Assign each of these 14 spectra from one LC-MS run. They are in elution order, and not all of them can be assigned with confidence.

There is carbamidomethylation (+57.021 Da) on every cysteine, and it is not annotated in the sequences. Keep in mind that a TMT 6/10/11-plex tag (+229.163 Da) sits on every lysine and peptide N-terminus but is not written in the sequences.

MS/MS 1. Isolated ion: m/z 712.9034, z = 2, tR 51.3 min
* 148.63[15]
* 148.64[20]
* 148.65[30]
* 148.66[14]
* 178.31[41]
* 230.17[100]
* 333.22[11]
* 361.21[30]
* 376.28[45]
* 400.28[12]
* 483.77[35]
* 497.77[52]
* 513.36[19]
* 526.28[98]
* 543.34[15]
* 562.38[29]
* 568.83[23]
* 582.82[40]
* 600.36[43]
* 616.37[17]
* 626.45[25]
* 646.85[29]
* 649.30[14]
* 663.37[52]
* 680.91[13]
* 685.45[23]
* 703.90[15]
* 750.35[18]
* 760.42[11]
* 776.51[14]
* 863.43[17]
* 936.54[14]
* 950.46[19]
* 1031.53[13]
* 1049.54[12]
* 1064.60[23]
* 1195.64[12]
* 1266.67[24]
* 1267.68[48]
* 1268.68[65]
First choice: MQCTLSVK (confidence 0.99)
Elemental formula: C55[13C]8H111N13[15N]2O17S2 | Theoretical neutral mass: 1423.7933 Da | Mass error: -0.7 ppm | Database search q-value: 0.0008 | Residues whose order the peaks leave open: none
Matched peaks: 230.17: tag ion, 333.22: a1, 361.21: b1, 376.28: y1, 562.38: y3, 649.30: b3, 703.90: parent-H2O²⁺, 750.35: b4, 776.51: y5, 863.43: b5, 936.54: y6, 950.46: b6, 1031.53: b7-H2O, 1049.54: b7, 1064.60: y7

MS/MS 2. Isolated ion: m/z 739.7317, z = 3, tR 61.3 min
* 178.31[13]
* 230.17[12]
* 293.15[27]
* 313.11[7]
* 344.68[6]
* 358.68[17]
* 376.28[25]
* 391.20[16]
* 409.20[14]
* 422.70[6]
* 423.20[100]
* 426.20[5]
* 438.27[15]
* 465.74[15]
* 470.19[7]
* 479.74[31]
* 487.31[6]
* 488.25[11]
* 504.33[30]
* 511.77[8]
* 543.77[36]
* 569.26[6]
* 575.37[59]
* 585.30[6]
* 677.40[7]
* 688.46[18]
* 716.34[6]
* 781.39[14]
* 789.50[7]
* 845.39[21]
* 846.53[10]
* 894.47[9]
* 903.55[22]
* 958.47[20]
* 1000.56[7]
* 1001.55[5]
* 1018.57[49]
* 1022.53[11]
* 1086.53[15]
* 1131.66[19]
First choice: AHM[Oxidation]MEIQIN[Deamidated]GGTIAQK (confidence 0.98)
Elemental formula: C89[13C]8H163N23[15N]2O29S2 | Theoretical neutral mass: 2216.1699 Da | Mass error: +1.5 ppm | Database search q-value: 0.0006 | Residues whose order the peaks leave open: A1-H2
Matched peaks: 230.17: tag ion, 293.15: b3²⁺, 358.68: b4²⁺, 376.28: y1, 423.20: b5²⁺, 438.27: b2, 479.74: b6²⁺, 487.31: y2-NH3, 504.33: y2, 543.77: b7²⁺, 575.37: y3, 585.30: b3, 688.46: y4, 716.34: b4, 781.39: b5-CH4SO, 789.50: y5, 845.39: b5, 846.53: y6, 894.47: b6-CH4SO, 903.55: y7, 958.47: b6, 1000.56: y8-H2O, 1001.55: y8-NH3, 1018.57: y8, 1022.53: b7-CH4SO, 1086.53: b7, 1131.66: y9

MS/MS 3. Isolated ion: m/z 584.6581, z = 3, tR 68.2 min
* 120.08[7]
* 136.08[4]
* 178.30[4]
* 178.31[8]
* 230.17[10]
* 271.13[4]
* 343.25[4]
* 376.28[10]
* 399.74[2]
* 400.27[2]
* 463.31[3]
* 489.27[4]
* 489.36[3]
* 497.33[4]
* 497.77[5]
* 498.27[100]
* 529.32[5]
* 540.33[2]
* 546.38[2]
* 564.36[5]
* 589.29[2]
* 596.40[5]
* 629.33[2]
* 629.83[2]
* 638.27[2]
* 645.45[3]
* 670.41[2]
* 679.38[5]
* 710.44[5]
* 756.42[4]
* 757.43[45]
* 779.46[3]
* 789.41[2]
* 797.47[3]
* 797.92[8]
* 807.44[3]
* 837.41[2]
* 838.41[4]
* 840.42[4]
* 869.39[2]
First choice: LPGVNSFQ[Deamidated]DTSK (confidence 0.75) / LPGVNSFQDTSK picked at isotope +1 (confidence 0.15)
A deamidated peptide is hard to tell from a heavier isotope of the unmodified one.
Matched peaks, taking the likeliest candidate: 120.08: immonium F, 230.17: tag ion, 343.25: b1, 376.28: y1, 463.31: y2, 497.33: b3, 564.36: y3, 596.40: b4, 679.38: y4, 710.44: b5, 779.46: b6-H2O, 797.47: b6

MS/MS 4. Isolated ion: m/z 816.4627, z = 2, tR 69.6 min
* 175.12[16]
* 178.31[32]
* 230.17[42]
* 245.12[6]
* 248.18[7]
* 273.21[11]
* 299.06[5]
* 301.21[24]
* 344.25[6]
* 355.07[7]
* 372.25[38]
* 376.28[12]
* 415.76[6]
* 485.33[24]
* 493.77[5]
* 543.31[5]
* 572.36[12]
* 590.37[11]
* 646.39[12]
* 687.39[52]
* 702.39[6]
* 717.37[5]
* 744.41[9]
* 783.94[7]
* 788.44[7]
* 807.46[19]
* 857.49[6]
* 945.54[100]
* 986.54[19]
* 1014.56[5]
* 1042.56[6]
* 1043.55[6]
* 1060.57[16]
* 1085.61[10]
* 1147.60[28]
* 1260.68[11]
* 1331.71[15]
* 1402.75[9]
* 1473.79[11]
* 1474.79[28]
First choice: AAISN[Deamidated]GIEVVSVSR (confidence 0.99)
Elemental formula: C67[13C]4H123N18[15N]O24 | Theoretical neutral mass: 1630.9093 Da | Mass error: +1.0 ppm | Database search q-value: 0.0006 | Residues whose order the peaks leave open: V10-S13
Matched peaks: 175.12: y1, 230.17: tag ion, 245.12: y2-NH3, 273.21: a1, 301.21: b1, 344.25: a2, 372.25: b2, 485.33: b3, 572.36: b4, 646.39: y6, 687.39: b5, 744.41: b6, 807.46: parent-H2O²⁺, 857.49: b7, 945.54: y9, 986.54: b8, 1042.56: y10-H2O, 1043.55: y10-NH3, 1060.57: y10, 1085.61: b9, 1147.60: y11, 1260.68: y12, 1331.71: y13

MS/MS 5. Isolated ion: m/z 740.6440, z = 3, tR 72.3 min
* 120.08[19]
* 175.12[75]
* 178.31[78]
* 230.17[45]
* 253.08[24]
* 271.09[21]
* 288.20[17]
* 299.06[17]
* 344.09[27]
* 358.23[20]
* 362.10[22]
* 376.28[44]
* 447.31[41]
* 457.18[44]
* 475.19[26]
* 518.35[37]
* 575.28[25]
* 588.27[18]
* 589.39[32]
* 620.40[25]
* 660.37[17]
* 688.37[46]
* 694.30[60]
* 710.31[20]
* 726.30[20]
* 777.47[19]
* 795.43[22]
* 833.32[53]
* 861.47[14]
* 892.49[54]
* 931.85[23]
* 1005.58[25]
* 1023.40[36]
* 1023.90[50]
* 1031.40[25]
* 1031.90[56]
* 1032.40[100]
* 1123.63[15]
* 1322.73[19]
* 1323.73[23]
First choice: QCGLPTFCGDYGYCDR with a sodium ion in place of a proton (+21.982 Da) (unlocalised) (confidence 0.40)
Matched peaks: 120.08: immonium F, 175.12: y1, 230.17: tag ion, 358.23: b1, 575.28: b3, 660.37: a4, 688.37: b4, 833.32: y6, 931.85: y15²⁺

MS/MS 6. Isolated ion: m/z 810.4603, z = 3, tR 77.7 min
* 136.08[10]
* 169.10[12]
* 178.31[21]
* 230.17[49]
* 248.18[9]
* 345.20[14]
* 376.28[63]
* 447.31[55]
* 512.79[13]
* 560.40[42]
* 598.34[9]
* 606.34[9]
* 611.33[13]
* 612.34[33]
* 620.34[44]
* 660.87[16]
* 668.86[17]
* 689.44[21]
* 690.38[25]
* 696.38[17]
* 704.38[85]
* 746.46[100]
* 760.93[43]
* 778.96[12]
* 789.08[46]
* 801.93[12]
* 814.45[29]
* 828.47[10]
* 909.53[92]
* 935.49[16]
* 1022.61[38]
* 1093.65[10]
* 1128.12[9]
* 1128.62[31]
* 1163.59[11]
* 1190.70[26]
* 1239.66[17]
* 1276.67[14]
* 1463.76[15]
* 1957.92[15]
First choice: not identified

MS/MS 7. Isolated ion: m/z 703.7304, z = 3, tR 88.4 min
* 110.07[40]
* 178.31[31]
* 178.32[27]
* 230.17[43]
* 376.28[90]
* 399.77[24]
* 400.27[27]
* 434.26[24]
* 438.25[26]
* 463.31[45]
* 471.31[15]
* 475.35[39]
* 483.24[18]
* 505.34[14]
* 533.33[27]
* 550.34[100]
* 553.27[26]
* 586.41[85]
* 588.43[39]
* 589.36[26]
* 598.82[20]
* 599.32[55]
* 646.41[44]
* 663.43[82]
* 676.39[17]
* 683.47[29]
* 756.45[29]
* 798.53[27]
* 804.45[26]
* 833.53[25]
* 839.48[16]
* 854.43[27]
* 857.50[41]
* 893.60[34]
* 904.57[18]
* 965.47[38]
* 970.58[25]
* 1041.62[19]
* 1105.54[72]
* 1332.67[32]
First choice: IM[Oxidation]VSQADDVAGIISSK picked at isotope +1 (confidence 0.99)
Elemental formula: C85[13C]8H160N20[15N]2O30S | Theoretical neutral mass: 2107.1601 Da | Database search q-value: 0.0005 | Residues whose order the peaks leave open: I1-V3, A6-D8
Matched peaks: 230.17: tag ion, 376.28: y1, 463.31: y2, 550.34: y3, 589.36: b3, 663.43: y4, 676.39: b4, 804.45: b5, 833.53: y6, 904.57: y7, 1105.54: b8, 1332.67: b11

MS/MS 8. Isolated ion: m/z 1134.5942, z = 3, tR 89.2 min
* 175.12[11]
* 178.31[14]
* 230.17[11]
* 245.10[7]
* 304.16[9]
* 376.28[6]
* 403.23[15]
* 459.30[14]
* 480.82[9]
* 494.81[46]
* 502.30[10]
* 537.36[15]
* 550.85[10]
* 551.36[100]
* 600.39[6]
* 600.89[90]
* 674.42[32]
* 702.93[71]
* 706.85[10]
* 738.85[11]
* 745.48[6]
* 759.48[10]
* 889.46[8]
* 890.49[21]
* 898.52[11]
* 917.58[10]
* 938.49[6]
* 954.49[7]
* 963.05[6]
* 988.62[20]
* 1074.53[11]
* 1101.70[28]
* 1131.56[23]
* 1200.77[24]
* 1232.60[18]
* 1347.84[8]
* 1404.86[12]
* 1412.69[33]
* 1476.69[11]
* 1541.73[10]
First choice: KTTQALVFGIYDEPM[Oxidation]TGGQCNLVVER picked at isotope +1 (confidence 0.95)
Elemental formula: C143[13C]8H244N36[15N]2O46S2 | Theoretical neutral mass: 3399.7572 Da | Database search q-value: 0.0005 | From protein: Profilin-2 (PRF2, Q42418) | Position in protein: 96-121 | Residues whose order the peaks leave open: K1-Q4, Y11-D12, P14-M15, G18-Q19, C20-L22
Matched peaks: 175.12: y1, 230.17: tag ion, 245.10: int PM[Oxidation], 304.16: y2, 403.23: y3, 459.30: b4²⁺, 494.81: b5²⁺, 502.30: y4, 551.36: b6²⁺, 600.89: b7²⁺, 674.42: b8²⁺, 702.93: b9²⁺, 706.85: y13-CH4SO²⁺, 738.85: y13²⁺, 759.48: b10²⁺, 889.46: y7, 898.52: b12²⁺, 917.58: b4, 963.05: b13²⁺, 988.62: b5, 1074.53: y9, 1101.70: b6, 1131.56: y10, 1200.77: b7, 1232.60: y11, 1347.84: b8, 1404.86: b9, 1412.69: y13-CH4SO, 1476.69: y13, 1541.73: y14-CH4SO

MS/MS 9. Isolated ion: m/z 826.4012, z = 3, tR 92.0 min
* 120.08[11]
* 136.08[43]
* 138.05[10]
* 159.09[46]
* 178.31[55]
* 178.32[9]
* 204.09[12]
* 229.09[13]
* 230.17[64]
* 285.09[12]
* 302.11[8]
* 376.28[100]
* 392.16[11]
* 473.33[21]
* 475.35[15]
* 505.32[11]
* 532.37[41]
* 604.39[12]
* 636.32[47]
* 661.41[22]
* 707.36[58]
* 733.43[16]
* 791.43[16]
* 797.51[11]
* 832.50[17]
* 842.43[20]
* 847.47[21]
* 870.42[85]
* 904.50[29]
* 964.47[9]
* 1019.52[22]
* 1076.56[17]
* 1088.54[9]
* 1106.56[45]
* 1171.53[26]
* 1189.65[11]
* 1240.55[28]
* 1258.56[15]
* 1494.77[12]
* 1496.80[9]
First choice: SGFDAYWDSISN[Deamidated]GGEEGVK (confidence 0.90)
Elemental formula: C104[13C]8H163N23[15N]2O38 | Theoretical neutral mass: 2476.1800 Da | Mass error: +0.7 ppm | Residues whose order the peaks leave open: S1-D4, W7-D8, G14-E15
Matched peaks: 120.08: immonium F, 136.08: immonium Y, 159.09: immonium W, 230.17: tag ion, 302.11: int WD, 376.28: y1, 475.35: y2, 532.37: y3, 636.32: b4, 661.41: y4, 707.36: b5, 842.43: a6, 847.47: y6, 870.42: b6, 904.50: y7, 1019.52: y8, 1088.54: y9-H2O, 1106.56: y9, 1171.53: b8, 1240.55: b9-H2O, 1258.56: b9

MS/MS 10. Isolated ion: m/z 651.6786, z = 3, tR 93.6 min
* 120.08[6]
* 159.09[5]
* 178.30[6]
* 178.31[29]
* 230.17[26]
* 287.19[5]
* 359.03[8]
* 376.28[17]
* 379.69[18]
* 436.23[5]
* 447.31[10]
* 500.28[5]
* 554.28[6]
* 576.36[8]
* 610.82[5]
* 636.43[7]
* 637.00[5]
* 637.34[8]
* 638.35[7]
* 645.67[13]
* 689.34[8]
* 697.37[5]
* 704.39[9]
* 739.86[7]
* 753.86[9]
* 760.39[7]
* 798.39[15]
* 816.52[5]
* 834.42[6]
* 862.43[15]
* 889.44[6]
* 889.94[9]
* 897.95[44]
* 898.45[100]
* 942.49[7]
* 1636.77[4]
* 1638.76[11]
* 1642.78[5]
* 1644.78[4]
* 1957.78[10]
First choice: GFGFVTMGSIEEAK with a sodium ion in place of a proton (+21.982 Da) (unlocalised) (confidence 0.40)
Matched peaks: 120.08: immonium F, 230.17: tag ion, 287.19: b1, 376.28: y1, 447.31: y2, 576.36: y3, 638.35: b4, 645.67: parent-H2O³⁺, 760.39: y12²⁺

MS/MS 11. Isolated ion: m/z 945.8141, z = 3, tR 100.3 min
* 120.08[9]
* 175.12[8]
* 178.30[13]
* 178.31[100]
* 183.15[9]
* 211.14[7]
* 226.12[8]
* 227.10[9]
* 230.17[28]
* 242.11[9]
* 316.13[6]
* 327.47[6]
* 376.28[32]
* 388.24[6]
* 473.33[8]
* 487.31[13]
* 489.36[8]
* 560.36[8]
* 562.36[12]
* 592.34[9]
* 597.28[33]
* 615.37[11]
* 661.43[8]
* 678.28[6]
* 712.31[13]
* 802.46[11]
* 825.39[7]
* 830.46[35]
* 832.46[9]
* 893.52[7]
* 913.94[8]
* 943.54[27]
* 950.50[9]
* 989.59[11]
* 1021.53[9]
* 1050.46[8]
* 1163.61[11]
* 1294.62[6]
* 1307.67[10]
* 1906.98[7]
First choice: ASVQSQLPQPEFNLNQLN[Deamidated]GMFSR (confidence 0.90)
Elemental formula: C121[13C]4H196N33[15N]O39S | Theoretical neutral mass: 2834.4224 Da | Mass error: -0.7 ppm | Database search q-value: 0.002 | From protein: Peroxidase 45 (PER45, Q96522) | Position in protein: 156-178 | Residues whose order the peaks leave open: A1-S2, S5-Q6, P8-F12, N13-Q16, G19-S22
Matched peaks: 120.08: immonium F, 175.12: y1, 230.17: tag ion, 388.24: b2, 487.31: b3, 597.28: y5, 615.37: b4, 712.31: y6, 802.46: a6, 825.39: y7, 830.46: b6, 943.54: b7, 1050.46: y9-NH3, 1294.62: y11

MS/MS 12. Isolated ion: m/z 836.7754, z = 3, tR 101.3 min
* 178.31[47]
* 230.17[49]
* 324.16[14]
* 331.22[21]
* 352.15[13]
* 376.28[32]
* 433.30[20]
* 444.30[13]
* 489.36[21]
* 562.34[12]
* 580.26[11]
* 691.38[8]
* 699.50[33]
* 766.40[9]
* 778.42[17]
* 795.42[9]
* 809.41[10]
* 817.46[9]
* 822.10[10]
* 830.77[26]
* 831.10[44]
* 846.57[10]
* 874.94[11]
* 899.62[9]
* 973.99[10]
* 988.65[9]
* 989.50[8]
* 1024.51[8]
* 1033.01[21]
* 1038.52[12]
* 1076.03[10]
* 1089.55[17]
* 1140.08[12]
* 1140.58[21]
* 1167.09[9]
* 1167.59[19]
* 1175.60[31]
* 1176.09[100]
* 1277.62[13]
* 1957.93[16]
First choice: unidentified

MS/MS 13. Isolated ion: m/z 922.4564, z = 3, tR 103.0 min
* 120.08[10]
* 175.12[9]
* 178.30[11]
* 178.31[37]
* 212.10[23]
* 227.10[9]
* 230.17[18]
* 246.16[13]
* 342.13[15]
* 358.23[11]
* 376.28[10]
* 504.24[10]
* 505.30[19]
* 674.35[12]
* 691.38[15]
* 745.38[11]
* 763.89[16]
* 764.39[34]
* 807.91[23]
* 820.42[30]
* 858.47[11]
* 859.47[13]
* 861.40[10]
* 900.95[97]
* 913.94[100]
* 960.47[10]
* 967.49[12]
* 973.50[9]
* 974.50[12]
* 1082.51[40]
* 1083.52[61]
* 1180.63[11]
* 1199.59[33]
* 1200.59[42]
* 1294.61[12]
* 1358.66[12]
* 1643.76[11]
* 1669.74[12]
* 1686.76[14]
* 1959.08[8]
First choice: QFWEFDPNLGTPEDLAAVEEAR picked at isotope +2 (confidence 0.90) / QFWEFDPN[Deamidated]LGTPEDLAAVEEAR picked at isotope +1 (confidence 0.10)
A deamidated peptide is hard to tell from a heavier isotope of the unmodified one.
Elemental formula: C122[13C]4H184N29[15N]O40 | Theoretical neutral mass: 2762.3391 Da | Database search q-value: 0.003 | Residues whose order the peaks leave open: P7-T11, P12-E13, A17-V18
Matched peaks, taking the likeliest candidate: 120.08: immonium F, 175.12: y1, 230.17: tag ion, 246.16: y2, 342.13: int PED, 358.23: b1, 504.24: y4, 505.30: b2, 674.35: y6, 691.38: b3, 745.38: y7, 820.42: b4, 858.47: y8, 859.47: y8 M+1, 967.49: b5, 973.50: y9, 974.50: y9 M+1, 1082.51: b6, 1083.52: b6 M+1, 1199.59: y11, 1200.59: y11 M+1

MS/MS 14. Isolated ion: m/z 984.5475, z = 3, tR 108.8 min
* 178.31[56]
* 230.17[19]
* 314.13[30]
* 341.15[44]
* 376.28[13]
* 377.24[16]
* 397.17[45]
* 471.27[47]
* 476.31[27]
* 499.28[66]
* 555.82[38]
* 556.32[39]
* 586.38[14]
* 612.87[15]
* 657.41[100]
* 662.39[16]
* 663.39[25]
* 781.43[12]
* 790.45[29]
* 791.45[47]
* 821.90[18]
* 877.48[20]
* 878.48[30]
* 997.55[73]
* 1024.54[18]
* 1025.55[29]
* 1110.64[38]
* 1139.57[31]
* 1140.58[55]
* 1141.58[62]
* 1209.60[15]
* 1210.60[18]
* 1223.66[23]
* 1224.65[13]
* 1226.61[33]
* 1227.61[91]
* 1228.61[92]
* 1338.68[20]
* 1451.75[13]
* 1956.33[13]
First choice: IVSGAPNEILLVLDGNTGLNM[Oxidation]LPQAR picked at isotope +1 (confidence 0.55)
Matched peaks: 230.17: tag ion, 471.27: y4, 586.38: b4, 657.41: b5, 781.43: y7-CH4SO, 997.55: b8, 1110.64: b9, 1338.68: y13-CH4SO

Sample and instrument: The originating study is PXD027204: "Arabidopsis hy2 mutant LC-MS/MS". Species: Arabidopsis thaliana. Sample conditions: strain: Col-4; material: seedlings; genotype: wild type; medium: half-strength Murashige and Skoog, 1% sucrose, agar; fraction: 5. The enzyme used for digestion was trypsin. The spectra come from Orbitrap Fusion Lumos, and fragmentation was by HCD.